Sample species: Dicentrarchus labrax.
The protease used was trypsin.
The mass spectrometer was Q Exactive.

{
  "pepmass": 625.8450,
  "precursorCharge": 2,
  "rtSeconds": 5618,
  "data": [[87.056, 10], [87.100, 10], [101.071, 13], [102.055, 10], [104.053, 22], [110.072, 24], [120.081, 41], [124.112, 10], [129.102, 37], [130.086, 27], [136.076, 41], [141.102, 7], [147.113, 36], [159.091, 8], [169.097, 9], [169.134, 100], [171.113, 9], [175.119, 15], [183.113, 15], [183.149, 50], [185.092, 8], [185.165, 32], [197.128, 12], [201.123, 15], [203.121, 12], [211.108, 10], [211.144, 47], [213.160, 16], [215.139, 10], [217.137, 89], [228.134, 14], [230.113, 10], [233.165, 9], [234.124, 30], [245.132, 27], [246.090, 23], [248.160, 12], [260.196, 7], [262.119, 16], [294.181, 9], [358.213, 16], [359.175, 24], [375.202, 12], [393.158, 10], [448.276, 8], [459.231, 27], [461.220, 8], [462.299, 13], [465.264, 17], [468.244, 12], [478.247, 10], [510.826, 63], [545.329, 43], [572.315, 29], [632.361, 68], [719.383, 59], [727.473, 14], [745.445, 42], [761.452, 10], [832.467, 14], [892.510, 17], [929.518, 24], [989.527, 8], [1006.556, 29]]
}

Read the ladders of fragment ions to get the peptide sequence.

Given a precursor m/z of 625.8450 and a charge of 2+, the neutral mass equals 1249.675 Da.

Series: y; read from: C-terminus; start: water plus a proton (19.018):
y1 147.113: +128.095 = K
y2 248.160: +101.047 = T
y4 448.276: +200.116 = a gap (could be L/I + S, or T + V, in either order)
y5 545.329: +97.053 = P
y6 632.361: +87.032 = S
y7 745.445: +113.084 = L/I
y8 892.510: +147.065 = F
y9 1006.556: +114.046 = N
Delta (MH+ - last y): 244.13 = a gap (could be F + P, or L/I + M, in either order)

The b ions, taken from the N-terminus, build up from a proton (1.007):
b2 245.132: +244.125 = a gap (could be F + P, or L/I + M, in either order)
b3 359.175: +114.043 = N

Combined: (244.125 Da)NFLSP(200.116 Da)TK. These steps give only the mass of each gap. I and L are not distinguished.

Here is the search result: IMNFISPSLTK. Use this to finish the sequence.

- IM: calculated 244.125, observed 244.125
- SL: calculated 200.116, observed 200.116
The whole peptide comes to 1249.674 Da, against 1249.675 measured.

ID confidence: almost certain, 99%
What each peak is: y1 147.113 | y2 248.160 | y4 448.276 | y5 545.329 | y6 632.361 | y7 745.445 | y8 892.510 | y9 1006.556 | b2 245.132 | b3 359.175 | y1-18 129.102 | y1-17 130.086 | y9-17 989.527 | a2 217.137 | int(NFI) 375.202 | int(MNF) 393.158 | N immonium 87.056 | M immonium 104.053 | F immonium 120.081